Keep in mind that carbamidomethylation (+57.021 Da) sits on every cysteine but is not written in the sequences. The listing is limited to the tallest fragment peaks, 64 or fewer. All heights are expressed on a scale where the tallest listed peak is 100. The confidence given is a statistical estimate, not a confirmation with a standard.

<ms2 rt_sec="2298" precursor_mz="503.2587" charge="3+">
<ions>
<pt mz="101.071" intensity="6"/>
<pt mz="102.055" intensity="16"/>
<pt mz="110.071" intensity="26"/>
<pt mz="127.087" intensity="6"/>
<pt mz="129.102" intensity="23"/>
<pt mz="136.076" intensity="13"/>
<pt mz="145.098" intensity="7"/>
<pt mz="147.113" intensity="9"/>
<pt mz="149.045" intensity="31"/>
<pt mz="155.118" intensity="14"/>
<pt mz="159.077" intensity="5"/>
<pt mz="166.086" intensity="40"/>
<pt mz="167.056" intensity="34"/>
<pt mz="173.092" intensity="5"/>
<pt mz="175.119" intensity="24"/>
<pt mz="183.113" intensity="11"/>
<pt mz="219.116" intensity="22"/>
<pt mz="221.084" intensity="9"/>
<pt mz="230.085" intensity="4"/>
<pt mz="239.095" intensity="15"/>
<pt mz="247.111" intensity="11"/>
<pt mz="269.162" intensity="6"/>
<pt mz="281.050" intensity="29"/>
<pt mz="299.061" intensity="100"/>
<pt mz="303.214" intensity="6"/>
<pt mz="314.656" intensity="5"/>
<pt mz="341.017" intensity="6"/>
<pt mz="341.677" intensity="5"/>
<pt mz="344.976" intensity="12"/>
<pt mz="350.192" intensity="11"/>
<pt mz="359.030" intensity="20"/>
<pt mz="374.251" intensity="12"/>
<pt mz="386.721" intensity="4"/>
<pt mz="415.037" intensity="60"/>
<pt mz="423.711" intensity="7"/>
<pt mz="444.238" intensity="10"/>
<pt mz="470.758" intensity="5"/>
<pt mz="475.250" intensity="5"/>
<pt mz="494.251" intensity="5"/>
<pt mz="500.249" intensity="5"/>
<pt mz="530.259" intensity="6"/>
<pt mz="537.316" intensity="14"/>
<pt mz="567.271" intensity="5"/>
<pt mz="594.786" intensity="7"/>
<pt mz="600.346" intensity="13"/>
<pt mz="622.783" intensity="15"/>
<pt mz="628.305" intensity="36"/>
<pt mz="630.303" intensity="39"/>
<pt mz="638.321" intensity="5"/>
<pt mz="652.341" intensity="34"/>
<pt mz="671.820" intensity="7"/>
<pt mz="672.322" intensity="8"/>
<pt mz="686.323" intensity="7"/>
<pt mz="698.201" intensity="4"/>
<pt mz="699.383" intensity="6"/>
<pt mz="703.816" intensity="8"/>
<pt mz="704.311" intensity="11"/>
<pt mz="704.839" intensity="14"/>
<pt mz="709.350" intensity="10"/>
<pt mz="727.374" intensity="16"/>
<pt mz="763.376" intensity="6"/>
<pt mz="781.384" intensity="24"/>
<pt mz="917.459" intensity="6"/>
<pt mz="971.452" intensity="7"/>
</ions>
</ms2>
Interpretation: VERDQVEDYAKR
Confidence: fairly confident
Other candidates: none
PTMs: none
Formula: C63H102N20O23
Calculated monoisotopic mass: 1506.7427 Da
Matched intensity: 26%
Cleavages seen: 9 of 11
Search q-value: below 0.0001
Observed mass: 1506.754 Da
Order not shown by the fragments: E2-D4
Peaks accounted for:
mz,ion
101.071,imm. Q
102.055,imm. E
136.076,imm. Y
175.119,y1
269.162,y4++
303.214,y2
314.656,b5++
374.251,y3
500.249,b4
537.316,y4
628.305,b5
652.341,y5
699.383,a6
704.839,y11++
727.374,b6
763.376,y6-H2O
781.384,y6
971.452,b8

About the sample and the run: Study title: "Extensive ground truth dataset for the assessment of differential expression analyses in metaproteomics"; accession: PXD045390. Enzyme used for proteolysis: trypsin. Which instrument and fragmentation? Orbitrap Exploris 480 and HCD.